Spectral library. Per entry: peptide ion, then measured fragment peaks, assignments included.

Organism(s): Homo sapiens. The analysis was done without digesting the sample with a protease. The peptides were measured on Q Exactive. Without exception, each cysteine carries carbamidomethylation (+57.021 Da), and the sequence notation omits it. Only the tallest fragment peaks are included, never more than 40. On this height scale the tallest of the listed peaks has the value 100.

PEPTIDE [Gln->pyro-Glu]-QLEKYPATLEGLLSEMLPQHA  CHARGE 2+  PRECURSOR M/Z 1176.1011
110.07 | 4 (H immonium)
129.10 | 10
133.09 | 1
227.11 | 10 (y2+)
240.13 | 4 (int EK-H2O)
247.14 | 1
258.15 | 1 (int EK)
363.18 | 2 (int PQH)
365.16 | 1
434.21 | 1 (y4-H2O+)
451.23 | 1
452.23 | 18 (y4+)
482.26 | 3 (b4+)
565.31 | 3 (y5+)
617.33 | 4 (a5+)
627.31 | 8 (b5-H2O+)
645.32 | 20 (b5+)
696.35 | 2 (y6+)
813.41 | 2 (b7+)
912.42 | 3 (y8+)
1025.51 | 3 (y9+)
1138.59 | 1 (y10+)
1142.58 | 2
1156.59 | 2 (b10+)
1195.61 | 4 (y11+)
1255.65 | 2
1324.66 | 4 (y12+)
1437.75 | 2 (y13+)
1439.78 | 1 (b13+)
1538.80 | 3 (y14+)
1706.88 | 22 (y16+)
1708.87 | 3
1869.95 | 4 (y17+)
1898.95 | 3
1899.97 | 3 (b17+)
2124.08 | 1
2235.15 | 1
2262.17 | 1 (b20+)
2333.18 | 7
2351.19 | 100 (parent+)
Estimated confidence: near certain